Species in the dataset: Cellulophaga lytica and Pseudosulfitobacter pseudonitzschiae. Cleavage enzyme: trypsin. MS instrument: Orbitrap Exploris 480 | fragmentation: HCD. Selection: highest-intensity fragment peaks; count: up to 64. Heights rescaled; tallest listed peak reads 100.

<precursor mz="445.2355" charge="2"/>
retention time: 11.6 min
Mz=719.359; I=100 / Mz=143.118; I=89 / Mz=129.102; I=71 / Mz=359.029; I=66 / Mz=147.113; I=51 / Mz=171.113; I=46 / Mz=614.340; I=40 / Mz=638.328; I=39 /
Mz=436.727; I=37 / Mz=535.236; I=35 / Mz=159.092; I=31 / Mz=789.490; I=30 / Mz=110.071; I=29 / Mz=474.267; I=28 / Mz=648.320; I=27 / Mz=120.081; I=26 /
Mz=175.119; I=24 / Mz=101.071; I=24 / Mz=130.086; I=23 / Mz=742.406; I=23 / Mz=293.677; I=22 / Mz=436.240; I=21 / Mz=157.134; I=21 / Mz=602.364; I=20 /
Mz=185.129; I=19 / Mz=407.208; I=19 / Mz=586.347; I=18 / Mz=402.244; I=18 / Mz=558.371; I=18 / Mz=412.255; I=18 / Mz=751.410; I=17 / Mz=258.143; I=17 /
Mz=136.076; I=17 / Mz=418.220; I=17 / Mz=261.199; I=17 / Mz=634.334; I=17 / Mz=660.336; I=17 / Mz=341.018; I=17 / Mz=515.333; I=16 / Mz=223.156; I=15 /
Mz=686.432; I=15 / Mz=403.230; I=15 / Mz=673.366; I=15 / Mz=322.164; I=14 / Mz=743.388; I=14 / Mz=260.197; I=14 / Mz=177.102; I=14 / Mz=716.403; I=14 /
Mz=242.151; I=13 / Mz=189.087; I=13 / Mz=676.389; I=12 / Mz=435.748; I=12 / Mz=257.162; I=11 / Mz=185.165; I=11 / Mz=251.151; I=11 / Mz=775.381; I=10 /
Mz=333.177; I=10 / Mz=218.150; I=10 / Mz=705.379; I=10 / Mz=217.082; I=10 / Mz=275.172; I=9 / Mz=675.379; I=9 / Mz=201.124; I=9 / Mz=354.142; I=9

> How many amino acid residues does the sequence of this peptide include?
The peptide is 9 residues long.

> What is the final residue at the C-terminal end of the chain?
It is lysine (K).

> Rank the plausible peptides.
AVALSDEGK, very strong

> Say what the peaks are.
129.102 y1-H2O | 130.086 y1-NH3 | 143.118 a2 | 147.113 y1 | 171.113 b2 | 242.151 b3 | 333.177 y3 | 535.236 y5 | 648.320 y6 | 719.359 y7

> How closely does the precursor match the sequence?
Using the theoretical m/z of 445.2349, one obtains an error of +1.3 ppm.

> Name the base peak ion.
You are looking at y7 at m/z 719.359, which corresponds to the last 7 residues (ALSDEGK), charge 1+.

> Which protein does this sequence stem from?
Lysine--tRNA ligase (lysS, F0RBA9, Cellulophaga lytica), residues 500 to 508.

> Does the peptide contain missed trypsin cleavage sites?
Count: 0.